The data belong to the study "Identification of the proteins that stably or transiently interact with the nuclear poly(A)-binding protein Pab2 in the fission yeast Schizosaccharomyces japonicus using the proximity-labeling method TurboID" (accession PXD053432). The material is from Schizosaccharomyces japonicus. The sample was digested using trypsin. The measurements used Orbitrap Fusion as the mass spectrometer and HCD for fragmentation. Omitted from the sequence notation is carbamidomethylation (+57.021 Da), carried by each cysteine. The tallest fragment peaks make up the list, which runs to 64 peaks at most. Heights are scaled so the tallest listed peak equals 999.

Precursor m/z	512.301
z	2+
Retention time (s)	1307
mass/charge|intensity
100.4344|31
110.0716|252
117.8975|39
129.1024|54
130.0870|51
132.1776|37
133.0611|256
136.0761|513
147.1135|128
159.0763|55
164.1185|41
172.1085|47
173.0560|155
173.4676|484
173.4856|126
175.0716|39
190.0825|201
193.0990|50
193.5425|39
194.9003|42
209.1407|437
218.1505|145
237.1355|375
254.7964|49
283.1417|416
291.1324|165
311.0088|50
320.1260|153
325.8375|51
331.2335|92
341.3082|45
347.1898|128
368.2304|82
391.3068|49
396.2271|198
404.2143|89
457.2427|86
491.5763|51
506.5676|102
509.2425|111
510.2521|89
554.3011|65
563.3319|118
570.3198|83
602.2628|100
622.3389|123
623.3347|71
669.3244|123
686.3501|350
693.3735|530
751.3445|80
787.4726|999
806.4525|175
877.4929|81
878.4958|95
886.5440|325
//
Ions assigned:
ion	m/z
y1 +K	147.1135
y2 +A	218.1505
y3 +L	331.2335
y8	787.4726
y9 +V	886.5440
b2 +HV	237.1355
b5 +SNA	509.2425
b6 +L	622.3389
b7 +A	693.3735
b7 2+	347.1898
b8 +L	806.4525
b9 +A	877.4929
y1-H2O	129.1024
y1-NH3	130.0870
a2	209.1407
imm. H	110.0716
First choice: HVSNALALAK
Confidence: 99%
Matched intensity: 45%
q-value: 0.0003
Protein: O-acetylhomoserine aminocarboxypropyltransferase (met17, B6K2Z3)
Position in protein: 299-308
Taxon: Schizosaccharomyces japonicus
Precursor neutral mass: 1022.587 Da